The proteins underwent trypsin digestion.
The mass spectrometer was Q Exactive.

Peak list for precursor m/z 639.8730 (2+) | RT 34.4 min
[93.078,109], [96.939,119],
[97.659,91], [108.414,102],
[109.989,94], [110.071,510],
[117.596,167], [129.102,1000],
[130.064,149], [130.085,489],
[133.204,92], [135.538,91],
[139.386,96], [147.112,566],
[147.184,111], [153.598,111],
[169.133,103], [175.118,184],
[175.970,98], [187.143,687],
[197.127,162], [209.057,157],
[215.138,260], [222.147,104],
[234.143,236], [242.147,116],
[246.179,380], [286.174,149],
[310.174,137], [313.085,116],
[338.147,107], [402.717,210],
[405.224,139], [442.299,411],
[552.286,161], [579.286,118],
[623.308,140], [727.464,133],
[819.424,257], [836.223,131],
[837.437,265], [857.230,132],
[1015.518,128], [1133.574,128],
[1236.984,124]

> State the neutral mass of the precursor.
The expression (m/z − 1.00728) × 2 evaluates to 1277.731 Da.

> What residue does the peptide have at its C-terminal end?
The residue is lysine (K).

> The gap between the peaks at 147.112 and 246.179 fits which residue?
Between the peaks lies a gap of 99.067, matching valine (V), for which the residue mass is 99.068.

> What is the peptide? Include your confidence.
TIAEHATIPVVK
Match confidence: confident, 99%

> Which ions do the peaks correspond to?
129.102 y1-H2O
187.143 a2
147.112 y1
110.071 H immonium
130.085 y1-NH3
442.299 y4
246.179 y2
837.437 b8
215.138 b2
819.424 b8-H2O
197.127 b2-H2O
286.174 b3
623.308 b6
727.464 y7

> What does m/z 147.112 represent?
The peak at m/z 147.112 comes from y1, that is, the last residue (K), charge 1+.